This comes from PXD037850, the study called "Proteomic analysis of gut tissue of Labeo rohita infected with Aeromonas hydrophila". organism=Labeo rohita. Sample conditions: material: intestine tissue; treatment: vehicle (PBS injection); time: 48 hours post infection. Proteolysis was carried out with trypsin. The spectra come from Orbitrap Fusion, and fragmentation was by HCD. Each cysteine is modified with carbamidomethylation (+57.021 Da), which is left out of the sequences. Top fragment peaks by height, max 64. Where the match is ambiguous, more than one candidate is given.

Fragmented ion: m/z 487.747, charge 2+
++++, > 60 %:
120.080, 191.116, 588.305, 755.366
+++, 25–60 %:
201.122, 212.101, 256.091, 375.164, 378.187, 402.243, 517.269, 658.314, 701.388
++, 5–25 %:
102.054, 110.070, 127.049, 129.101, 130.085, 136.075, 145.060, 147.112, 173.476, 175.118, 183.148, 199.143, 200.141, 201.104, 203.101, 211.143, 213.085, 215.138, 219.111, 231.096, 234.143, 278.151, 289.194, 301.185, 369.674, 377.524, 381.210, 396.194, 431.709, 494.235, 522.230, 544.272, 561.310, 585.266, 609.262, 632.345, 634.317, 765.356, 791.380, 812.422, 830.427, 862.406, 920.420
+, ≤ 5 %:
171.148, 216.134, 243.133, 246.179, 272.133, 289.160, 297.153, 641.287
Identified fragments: 102.054 -> E immonium, 145.060 -> b1, 175.118 -> y1, 256.091 -> b2-H2O, 272.133 -> y2-NH3, 289.160 -> y2, 402.243 -> y3, 517.269 -> y4, 588.305 -> y5, 701.388 -> y6, 812.422 -> y7-H2O, 830.427 -> y7
Sequence: (+43.01)-TEIADLNR, 0.90
Elemental formula: C39H67N13O16
Monoisotopic mass: 973.4829 Da
Share of listed intensity explained: 22%
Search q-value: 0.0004
Observed mass: 973.479 Da